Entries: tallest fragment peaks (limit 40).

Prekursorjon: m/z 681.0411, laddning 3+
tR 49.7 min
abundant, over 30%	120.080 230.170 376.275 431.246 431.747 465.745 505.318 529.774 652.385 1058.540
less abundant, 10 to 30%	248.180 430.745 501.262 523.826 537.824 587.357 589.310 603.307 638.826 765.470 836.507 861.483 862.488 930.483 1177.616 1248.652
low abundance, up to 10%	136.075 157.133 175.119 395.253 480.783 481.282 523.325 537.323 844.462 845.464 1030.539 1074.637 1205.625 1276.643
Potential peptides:
1) (+229.16)-RESAAADAGFALFEK(+229.16), confident
PTMs: a TMT 6/10/11-plex tag on the N-terminus and a TMT 6/10/11-plex tag on K15; Elemental formula: C86[13C]8H147N21[15N]2O27; Monoisotopic mass: 2040.1046 Da; Precursor mass error: -1.5 ppm; From protein: RNA-binding protein 5 (RBM5, P52756); Taxon: Homo sapiens; Precursor neutral mass: 2040.101 Da; Order taken from the database: R1-D7
Peak identities: 120.08: F immonium | 230.17: cleaved tag | 376.28: y1 | 465.75: b7++ | 501.26: b8++ | 505.32: y2 | 529.77: b9++ | 603.31: b10++ | 638.83: b11++ | 652.39: y3 | 765.47: y4 | 836.51: y5 | 930.48: b7 | 1030.54: a9 | 1058.54: b9 | 1248.65: a11 | 1276.64: b11

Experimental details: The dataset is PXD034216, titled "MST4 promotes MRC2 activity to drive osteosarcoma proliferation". Sample organism: Homo sapiens. Conditions of this sample: strain: SaOS-2; material: osteosarcoma cells; tmt mix: MST4 overexpression and empty vector control, three replicates each. The proteins had been digested by trypsin. MS/MS on Orbitrap Fusion, fragmentation by HCD.